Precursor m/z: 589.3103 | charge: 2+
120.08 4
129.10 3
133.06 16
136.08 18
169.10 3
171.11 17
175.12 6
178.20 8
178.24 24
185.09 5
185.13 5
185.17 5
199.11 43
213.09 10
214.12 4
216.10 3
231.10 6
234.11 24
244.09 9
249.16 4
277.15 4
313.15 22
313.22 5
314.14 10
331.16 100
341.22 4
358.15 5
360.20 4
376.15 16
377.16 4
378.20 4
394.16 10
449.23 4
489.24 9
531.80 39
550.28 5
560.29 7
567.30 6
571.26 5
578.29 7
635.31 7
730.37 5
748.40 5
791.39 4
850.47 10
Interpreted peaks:
y1: 133.06
imm Y: 136.08
internal LG: 171.11
internal IA: 185.13
internal PT: 199.11
b2-H2O: 213.09
y2-H2O: 216.10
b2: 231.10
y2: 234.11
y3-H2O: 313.15
y3: 331.16
b3-H2O: 376.15
b3: 394.16
b4-H2O: 489.24
b5: 578.29
b7-H2O: 730.37
b7: 748.40
Peptide call: ETYIALGVPTN (prob. 0.99)
Chemical formula: C53H84N12O18; Bonds covered: 7 of 10; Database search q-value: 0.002; Observed mass: 1176.606 Da; Residues whose order the peaks leave open: E1-T2, I4-A5, L6-G7

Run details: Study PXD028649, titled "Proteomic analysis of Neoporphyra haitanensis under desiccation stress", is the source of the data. In terms of species, the sample is from Pyropia haitanensis. Digestion of the proteins employed trypsin. Recorded with HCD fragmentation (instrument: Orbitrap Fusion Lumos).